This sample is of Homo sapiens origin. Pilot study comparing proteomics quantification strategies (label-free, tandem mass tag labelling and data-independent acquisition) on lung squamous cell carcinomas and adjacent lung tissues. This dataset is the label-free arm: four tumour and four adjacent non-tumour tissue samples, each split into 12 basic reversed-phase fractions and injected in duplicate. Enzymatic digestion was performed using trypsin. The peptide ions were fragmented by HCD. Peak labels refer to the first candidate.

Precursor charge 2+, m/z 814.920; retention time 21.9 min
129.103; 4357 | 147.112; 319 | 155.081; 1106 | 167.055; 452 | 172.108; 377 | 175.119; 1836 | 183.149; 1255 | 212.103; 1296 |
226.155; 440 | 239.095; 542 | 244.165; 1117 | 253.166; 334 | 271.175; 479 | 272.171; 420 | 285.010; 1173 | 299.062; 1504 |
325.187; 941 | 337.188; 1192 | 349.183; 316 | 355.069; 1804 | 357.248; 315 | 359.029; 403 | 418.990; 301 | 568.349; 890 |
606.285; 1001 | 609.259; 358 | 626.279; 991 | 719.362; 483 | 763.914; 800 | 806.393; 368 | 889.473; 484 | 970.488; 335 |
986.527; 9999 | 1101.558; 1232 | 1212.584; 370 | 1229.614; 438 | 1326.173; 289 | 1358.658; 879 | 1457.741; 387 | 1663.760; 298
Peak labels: 175.119 = y1, 349.183 = y3, 606.285 = y5, 719.362 = y6, 889.473 = y8, 986.527 = y9, 1101.558 = y10, 1229.614 = y11, 1358.658 = y12, 172.108 = b1, 271.175 = b2, 1212.584 = y11-17, 253.166 = b2-18, 626.279 = b5-17, 155.081 = int(PG)
Possible identities:
1. (carb)-KVEQDPGLLQESSR - 99%
Modified residues: carbamylation on the N-terminus | Calculated mass: 1627.8166 Da | Intensity explained: 49% | Backbone bonds with an ion: 10 of 13 | From protein: Envoplakin (EVPL, Q92817) | Protein positions: 1141-1154 | Organism: Homo sapiens | Observed mass: 1627.825 Da | Residues whose order the peaks leave open: G7-L8, Q10-E11